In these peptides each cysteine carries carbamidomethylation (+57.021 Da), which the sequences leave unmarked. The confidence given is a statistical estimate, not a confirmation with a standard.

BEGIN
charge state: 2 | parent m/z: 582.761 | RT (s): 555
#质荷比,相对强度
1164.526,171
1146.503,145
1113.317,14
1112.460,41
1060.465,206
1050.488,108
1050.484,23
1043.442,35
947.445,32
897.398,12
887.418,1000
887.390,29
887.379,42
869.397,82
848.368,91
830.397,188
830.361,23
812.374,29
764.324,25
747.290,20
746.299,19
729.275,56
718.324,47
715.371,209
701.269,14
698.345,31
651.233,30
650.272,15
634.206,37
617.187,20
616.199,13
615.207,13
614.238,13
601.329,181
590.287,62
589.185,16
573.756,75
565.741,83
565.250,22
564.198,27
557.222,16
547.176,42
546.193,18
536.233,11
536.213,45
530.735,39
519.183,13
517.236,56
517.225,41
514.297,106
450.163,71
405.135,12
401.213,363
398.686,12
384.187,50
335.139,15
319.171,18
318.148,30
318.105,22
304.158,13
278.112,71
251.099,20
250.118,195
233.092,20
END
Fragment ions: 250.12 -> a2 | 278.11 -> b2 | 304.16 -> y2 | 318.11 -> b3-17 | 335.14 -> b3 | 384.19 -> y3-17 | 401.21 -> y3 | 450.16 -> b4 | 514.30 -> y4 | 517.24 -> y9-17^2+ | 546.19 -> b5-18 | 547.18 -> b5-17 | 564.20 -> b5 | 573.76 -> prec-18^2+ | 601.33 -> y5 | 634.21 -> b6-17 | 651.23 -> b6 | 698.35 -> y6-17 | 715.37 -> y6 | 746.30 -> b7-18 | 747.29 -> b7-17 | 764.32 -> b7 | 812.37 -> y7-18 | 830.40 -> y7 | 869.40 -> y8-18 | 887.42 -> y8 | 1050.48 -> y9 | 1164.53 -> prec
Call: NYGDNSLPER, very likely
Molecular formula: C48H73N15O19
Calculated mass: 1163.5207 Da
Matched intensity: 69%
Bonds covered: 8 of 9
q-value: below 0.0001
Protein match: Calcium-transporting ATPase 2 (PMC1, P38929)
Position in protein: 90-99
Organism: Saccharomyces cerevisiae
Measured neutral mass: 1163.507 Da
Stretches of unproven order: E9-R10

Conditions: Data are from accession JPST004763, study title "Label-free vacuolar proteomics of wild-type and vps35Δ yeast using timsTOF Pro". Biological source: Saccharomyces cerevisiae. Vacuoles were isolated from wild-type and vps35 deletion Saccharomyces cerevisiae grown to stationary phase and analysed by label-free proteomics. The aim was to identify retromer cargoes that accumulate in vacuoles when the retromer subunit Vps35 is missing. Digest: trypsin. Which instrument? timsTOF Pro.